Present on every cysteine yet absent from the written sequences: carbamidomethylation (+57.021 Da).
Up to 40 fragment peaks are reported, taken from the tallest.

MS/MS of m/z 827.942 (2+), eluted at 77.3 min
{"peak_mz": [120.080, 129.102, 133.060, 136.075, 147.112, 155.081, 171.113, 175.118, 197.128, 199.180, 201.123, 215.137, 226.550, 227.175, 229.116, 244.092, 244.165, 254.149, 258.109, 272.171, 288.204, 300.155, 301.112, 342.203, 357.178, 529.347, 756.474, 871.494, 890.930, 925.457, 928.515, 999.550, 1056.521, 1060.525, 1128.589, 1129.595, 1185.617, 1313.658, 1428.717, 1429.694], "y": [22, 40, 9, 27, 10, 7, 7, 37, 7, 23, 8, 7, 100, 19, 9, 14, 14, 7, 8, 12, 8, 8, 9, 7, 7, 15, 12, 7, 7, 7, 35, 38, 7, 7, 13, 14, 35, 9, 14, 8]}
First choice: LLDQGQ[Deamidated]AGDNIGALIR (99%)
Elemental formula: C70H119N21O25
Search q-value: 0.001
Neutral mass: 1653.869 Da
Stretches of unproven order: N10-I11, G12-L14
Fragment assignments: {"175.118": "y1", "288.204": "y2", "529.347": "y5", "756.474": "y7", "871.494": "y8", "928.515": "y9", "999.550": "y10", "1128.589": "y11", "1185.617": "y12", "1313.658": "y13", "1428.717": "y14", "227.175": "b2", "342.203": "b3", "199.180": "a2", "171.113": "internal IG", "201.123": "internal LD-CO", "229.116": "internal LD", "244.092": "internal DQ", "258.109": "internal GQ[Deamidated]A", "301.112": "internal DQG", "357.178": "internal LDQ", "1129.595": "y11 M+1"}

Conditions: Conditions of this sample: material: tomb wall material. The protein sample was treated with trypsin for digestion. Acquisition was done on Orbitrap Exploris 480.